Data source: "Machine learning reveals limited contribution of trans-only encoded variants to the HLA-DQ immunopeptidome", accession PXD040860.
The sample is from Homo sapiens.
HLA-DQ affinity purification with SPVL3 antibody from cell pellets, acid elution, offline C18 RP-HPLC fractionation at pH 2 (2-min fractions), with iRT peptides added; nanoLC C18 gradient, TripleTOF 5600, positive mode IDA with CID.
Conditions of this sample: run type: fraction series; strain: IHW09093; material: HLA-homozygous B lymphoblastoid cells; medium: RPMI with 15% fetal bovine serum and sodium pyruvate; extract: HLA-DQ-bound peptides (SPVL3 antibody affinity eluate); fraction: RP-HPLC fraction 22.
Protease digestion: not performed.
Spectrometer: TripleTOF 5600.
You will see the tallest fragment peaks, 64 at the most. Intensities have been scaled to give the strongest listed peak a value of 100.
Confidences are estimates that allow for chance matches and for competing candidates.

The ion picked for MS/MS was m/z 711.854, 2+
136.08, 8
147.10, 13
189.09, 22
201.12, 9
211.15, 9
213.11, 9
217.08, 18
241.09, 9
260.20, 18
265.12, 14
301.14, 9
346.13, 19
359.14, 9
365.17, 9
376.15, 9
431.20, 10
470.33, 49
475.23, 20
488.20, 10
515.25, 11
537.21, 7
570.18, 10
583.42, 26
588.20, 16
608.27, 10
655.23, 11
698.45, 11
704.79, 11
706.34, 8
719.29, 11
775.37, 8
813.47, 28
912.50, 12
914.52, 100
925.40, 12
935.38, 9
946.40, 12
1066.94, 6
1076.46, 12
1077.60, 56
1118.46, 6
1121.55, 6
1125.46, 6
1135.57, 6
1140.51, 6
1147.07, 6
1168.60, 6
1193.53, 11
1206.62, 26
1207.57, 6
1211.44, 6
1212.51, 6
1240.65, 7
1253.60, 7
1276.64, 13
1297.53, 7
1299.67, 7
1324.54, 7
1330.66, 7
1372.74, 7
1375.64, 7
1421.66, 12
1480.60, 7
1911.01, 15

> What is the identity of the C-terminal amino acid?
K, lysine.

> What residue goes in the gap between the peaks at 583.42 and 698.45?
The gap equals 115.03 and corresponds to aspartate (D), which has a residue mass of 115.03.

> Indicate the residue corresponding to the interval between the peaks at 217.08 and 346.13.
The gap amounts to 129.05; the matching residue is glutamate (E) at residue mass 129.04.

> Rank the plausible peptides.
SEEYTDDIPLLK [99%]

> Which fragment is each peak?
ion	m/z
y2	260.20
y4	470.33
y5	583.42
y6	698.45
y7	813.47
y8	914.52
y9	1077.60
y10	1206.62
b2	217.08
b3	346.13
b11	1276.64
b8-H2O	935.38
a2	189.09
internal-IP	211.15
internal-YT	265.12

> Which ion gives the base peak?
The peak at m/z 914.52 is y8: the last 8 residues (TDDIPLLK), charge 1+.

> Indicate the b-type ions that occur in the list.
b2, b3 and b11.

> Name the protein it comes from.
Sushi domain-containing protein 6 (SUSD6, Q92537), residues 290 to 301.

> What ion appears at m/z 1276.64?
The ion at m/z 1276.64 is b11, corresponding to the first 11 residues (SEEYTDDIPLL), charge 1+.